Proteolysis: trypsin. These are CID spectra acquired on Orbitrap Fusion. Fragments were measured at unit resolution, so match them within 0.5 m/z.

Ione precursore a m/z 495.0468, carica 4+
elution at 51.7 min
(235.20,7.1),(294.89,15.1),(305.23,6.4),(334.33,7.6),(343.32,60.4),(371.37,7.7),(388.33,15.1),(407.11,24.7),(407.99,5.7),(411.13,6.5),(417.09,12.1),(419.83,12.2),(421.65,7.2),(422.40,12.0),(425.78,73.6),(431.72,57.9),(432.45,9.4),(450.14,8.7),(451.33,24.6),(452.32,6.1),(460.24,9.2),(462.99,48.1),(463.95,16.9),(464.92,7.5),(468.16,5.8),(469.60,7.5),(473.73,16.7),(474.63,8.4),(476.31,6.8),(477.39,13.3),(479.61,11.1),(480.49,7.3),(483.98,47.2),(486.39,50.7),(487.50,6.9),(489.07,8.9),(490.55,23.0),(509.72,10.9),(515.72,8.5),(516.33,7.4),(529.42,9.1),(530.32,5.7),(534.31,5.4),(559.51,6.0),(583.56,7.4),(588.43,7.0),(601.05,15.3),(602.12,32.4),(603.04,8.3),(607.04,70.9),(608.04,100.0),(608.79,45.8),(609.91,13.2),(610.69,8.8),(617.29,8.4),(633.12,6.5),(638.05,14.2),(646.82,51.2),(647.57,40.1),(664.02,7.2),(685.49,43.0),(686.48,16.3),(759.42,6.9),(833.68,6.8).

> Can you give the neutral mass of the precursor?
By the relation M = (m/z − 1.00728) × 4, M is 1976.158 Da.

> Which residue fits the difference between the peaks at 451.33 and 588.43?
For a gap of 137.10, the match is histidine (H), with residue mass 137.06.

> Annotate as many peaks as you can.
y(2)++ (294.89); y(3)++ (343.32); y(5)+++ (407.11); b(6)+++ (431.72); y(6)+++ (450.14); y(1) (451.33); y(1) M+1 (452.32); y(7)+++ (483.98); parent-H2O++++ (490.55); b(2) or y(8)+++ (529.42); y(4)++ (559.51); y(2) (588.43); y(5)-H2O++ (601.05); b(6)-H2O++ (638.05); b(6)++ (646.82); y(3) (685.49); y(3) M+1 (686.48); b(4) (759.42)

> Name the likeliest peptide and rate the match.
* (tmtpro)-SHTETK(tmtpro)PHK(tmtpro) (0.99)

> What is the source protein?
Zinc finger protein 384 (ZNF384, Q8TF68), residues 249 to 257.

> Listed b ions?
b4 and b6.